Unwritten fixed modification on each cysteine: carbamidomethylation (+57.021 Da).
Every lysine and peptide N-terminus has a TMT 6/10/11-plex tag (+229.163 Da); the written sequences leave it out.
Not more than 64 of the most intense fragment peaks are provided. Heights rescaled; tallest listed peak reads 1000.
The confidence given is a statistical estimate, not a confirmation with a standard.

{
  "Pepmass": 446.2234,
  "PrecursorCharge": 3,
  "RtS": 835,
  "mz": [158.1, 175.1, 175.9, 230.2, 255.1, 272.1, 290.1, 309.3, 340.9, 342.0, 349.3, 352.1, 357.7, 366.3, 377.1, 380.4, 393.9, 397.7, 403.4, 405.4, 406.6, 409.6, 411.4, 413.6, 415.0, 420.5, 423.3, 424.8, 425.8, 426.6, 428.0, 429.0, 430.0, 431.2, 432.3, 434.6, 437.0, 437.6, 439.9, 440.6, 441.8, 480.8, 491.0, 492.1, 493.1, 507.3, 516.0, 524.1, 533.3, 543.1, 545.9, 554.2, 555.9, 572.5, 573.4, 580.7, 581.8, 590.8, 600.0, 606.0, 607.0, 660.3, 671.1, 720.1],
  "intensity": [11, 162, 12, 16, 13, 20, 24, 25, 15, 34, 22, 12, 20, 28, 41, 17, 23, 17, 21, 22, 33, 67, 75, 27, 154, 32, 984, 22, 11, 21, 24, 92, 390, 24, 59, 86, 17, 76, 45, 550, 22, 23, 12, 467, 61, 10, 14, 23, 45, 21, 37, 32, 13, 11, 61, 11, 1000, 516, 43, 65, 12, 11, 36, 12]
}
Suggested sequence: FDNNGNRDR, 99%
Modified residues: only the fixed ones | Calculated monoisotopic mass: 1335.6483 Da | Error: +0.1 ppm | Explained intensity: 61% | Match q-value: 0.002 | Observed mass: 1335.648 Da | Order not fixed by the main ion series: G5-R7
Peak assignments: b(8)²⁺ (581.8); y(7)²⁺ (423.3); prec-H2O³⁺ (440.6); b(2) (492.1); y(1) (175.1); y(7)-NH3²⁺ (415.0); y(3)-NH3 (429.0); b(2) isotope (493.1); b(1) (377.1); y(5)²⁺ (309.3); y(2) (290.1); y(8)²⁺ (480.8)

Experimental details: Species of origin: Mus musculus. The proteins underwent trypsin digestion. The experiment used CID for fragmentation. Fragments were measured at unit resolution, so match them within 0.5 m/z.